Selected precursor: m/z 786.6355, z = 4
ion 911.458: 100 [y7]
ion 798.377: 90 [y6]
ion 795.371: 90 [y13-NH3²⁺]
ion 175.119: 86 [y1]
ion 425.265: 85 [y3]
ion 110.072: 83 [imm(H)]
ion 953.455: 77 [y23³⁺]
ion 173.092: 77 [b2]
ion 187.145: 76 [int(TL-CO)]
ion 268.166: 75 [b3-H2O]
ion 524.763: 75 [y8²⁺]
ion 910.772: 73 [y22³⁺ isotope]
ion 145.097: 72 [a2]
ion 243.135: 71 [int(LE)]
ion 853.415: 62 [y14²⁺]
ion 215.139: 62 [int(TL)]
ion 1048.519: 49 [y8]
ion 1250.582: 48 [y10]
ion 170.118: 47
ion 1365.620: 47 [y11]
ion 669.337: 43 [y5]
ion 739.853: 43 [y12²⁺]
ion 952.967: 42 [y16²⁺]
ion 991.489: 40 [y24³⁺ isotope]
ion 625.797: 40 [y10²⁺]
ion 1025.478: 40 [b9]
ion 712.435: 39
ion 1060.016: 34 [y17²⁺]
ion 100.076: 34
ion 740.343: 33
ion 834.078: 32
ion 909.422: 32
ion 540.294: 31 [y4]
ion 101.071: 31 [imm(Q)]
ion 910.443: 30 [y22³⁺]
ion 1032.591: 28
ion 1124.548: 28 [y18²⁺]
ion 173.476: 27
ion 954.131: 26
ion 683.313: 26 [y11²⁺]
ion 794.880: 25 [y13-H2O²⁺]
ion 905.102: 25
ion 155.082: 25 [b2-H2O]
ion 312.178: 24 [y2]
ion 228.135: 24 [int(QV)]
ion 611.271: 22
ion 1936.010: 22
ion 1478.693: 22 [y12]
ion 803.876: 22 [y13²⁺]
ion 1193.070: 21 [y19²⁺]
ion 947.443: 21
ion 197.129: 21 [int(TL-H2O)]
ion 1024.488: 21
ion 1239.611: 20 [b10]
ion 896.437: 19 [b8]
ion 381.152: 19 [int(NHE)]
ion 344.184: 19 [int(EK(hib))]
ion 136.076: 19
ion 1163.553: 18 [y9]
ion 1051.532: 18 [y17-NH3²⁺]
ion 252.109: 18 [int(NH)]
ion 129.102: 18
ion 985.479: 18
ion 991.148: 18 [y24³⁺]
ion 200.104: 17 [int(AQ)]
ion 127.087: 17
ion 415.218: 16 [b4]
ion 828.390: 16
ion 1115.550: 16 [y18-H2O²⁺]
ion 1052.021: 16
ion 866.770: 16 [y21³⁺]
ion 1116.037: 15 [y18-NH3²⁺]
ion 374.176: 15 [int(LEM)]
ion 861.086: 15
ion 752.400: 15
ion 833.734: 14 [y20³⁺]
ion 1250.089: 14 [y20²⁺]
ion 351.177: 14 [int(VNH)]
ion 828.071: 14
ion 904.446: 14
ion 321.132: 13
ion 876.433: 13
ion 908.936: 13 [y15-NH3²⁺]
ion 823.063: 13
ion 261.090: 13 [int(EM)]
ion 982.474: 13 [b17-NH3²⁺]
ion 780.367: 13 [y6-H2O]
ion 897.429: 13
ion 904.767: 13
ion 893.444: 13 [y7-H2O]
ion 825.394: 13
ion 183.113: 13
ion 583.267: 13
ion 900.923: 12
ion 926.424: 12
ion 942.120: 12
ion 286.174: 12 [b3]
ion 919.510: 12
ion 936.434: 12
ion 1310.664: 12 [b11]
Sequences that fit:
1) ATLEMVNHEK(hib)AQVQLDSDHLEEDIHR (90%)
PTMs: hydroxyisobutyrylation on K10 | Molecular formula: C132H211N39O48S | Theoretical neutral mass: 3142.4989 Da | Precursor mass error: +4.4 ppm | Explained intensity: 76% | Bond coverage: 24 of 25 | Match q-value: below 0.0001 | Source protein: Neurofilament medium polypeptide (Nefm, P08553) | Protein positions: 157-182 | Taxon: Mus musculus | Measured neutral mass: 3142.513 Da | Order not shown by the fragments: A1-T2

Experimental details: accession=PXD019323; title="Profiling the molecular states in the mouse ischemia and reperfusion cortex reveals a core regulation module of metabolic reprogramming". The biological material was derived from Mus musculus. Digestion was done with trypsin. Which instrument and fragmentation? Q Exactive Plus and HCD.